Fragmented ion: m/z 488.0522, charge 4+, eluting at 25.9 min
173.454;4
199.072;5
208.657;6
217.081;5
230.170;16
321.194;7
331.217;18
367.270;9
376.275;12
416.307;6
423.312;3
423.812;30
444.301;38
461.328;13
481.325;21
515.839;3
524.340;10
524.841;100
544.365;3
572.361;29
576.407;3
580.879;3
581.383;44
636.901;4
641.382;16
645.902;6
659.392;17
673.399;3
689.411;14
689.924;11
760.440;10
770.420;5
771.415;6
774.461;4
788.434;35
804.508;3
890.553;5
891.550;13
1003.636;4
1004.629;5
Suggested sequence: (tmt)-TIQSEISDLK(tmt)K(tmt) (almost certain, 99%)
Modifications: a TMT 6/10/11-plex tag on the N-terminus, a TMT 6/10/11-plex tag on K10 and a TMT 6/10/11-plex tag on K11 | Elemental formula: C78[13C]12H156N17[15N]3O26 | Mass error: -0.8 ppm | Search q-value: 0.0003 | Order taken from the database: none
Assigned peaks: {"int. SE-H2O": 199.072, "int. SE": 217.081, "cleaved tag": 230.170, "b1": 331.217, "y2(2+)": 367.270, "y1": 376.275, "a2": 416.307, "y3(2+)": 423.812, "b2": 444.301, "y4(2+)": 481.325, "y5-H2O(2+)": 515.839, "y5(2+)": 524.841, "a3": 544.365, "b3": 572.361, "y6(2+)": 581.383, "y7-H2O(2+)": 636.901, "b4-H2O": 641.382, "y7(2+)": 645.902, "b4": 659.392, "a5": 760.440, "b5-H2O": 770.420, "b5-NH3": 771.415, "b5": 788.434}

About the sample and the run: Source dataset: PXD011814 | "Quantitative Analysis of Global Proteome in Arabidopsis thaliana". Taxon: Arabidopsis thaliana. Recorded for this sample: material: seedling. Enzymatic digestion was performed using trypsin. Setup: Q Exactive, HCD.